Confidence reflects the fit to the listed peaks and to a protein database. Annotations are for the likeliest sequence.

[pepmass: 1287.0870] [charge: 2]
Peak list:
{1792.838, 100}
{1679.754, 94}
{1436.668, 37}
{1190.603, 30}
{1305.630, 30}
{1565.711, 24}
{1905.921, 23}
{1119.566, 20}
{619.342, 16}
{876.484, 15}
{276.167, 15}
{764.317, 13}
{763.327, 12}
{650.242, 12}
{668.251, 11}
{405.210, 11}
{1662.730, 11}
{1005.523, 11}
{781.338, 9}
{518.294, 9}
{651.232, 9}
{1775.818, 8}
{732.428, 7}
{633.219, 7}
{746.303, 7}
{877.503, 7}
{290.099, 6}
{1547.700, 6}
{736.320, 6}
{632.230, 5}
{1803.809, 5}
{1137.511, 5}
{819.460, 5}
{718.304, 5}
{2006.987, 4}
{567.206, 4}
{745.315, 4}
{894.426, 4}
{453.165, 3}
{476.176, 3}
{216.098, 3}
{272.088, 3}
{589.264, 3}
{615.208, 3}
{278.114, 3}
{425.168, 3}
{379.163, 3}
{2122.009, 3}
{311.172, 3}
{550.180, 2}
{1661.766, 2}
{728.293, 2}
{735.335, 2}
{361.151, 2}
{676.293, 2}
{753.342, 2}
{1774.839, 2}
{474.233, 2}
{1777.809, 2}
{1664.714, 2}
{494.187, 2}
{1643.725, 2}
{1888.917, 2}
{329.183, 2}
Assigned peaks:
* 276.167 = y2 +TR
* 405.210 = y3 +E
* 518.294 = y4 +L
* 619.342 = y5 +T
* 732.428 = y6 +L
* 819.460 = y7 +S
* 876.484 = y8 +G
* 1005.523 = y9 +E
* 1119.566 = y10 +N
* 1190.603 = y11 +A
* 1305.630 = y12 +D
* 1436.668 = y13 +M
* 1565.711 = y14 +E
* 1679.754 = y15 +N
* 1792.838 = y16 +I
* 1905.921 = y17 +I
* 2006.987 = y18 +T
* 290.099 = b3 +SSD
* 453.165 = b4 +Y
* 567.206 = b5 +N
* 668.251 = b6 +T
* 781.338 = b7 +I
* 894.426 = b8 +I
* 1137.511 = b10 +NE
* 1547.700 = y14-H2O
* 1662.730 = y15-NH3
* 1774.839 = y16-H2O
* 1775.818 = y16-NH3
* 1888.917 = y17-NH3
* 272.088 = b3-H2O
* 550.180 = b5-NH3
* 650.242 = b6-H2O
* 651.232 = b6-NH3
* 763.327 = b7-H2O
* 764.317 = b7-NH3
* 425.168 = a4
* 753.342 = a7
* 216.098 = int NT
* 278.114 = int YN
* 311.172 = int NTI-H2O
* 329.183 = int NTI
* 361.151 = int YNT-H2O
* 379.163 = int YNT
* 494.187 = int DYNT
Top candidate: SSDYNTIINEMDANEGSLTLETR [99%]
Modifications: none
Molecular formula: C105H169N29O44S
Theoretical neutral mass: 2572.1599 Da
Protein match: Bifunctional purine biosynthesis protein PurH (purH, A0A7H8UA93)
Position in protein: 150-172
Protein's organism: Enterobacter cloacae
Measured neutral mass: 2572.159 Da
Order taken from the database: S1-D3, T22-R23

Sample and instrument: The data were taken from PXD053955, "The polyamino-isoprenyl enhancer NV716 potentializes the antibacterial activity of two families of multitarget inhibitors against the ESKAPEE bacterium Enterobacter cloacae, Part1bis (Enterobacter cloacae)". Organism(s): Enterobacter cloacae. The sample: strain: ATCC 23355; material: cell lysate; extract: streptavidin enrichment of click-labelled proteins. Enzymatic digestion was performed using trypsin. These spectra were measured on Q Exactive Plus. Fragments with a clear isotope pattern were recalculated as singly charged ions.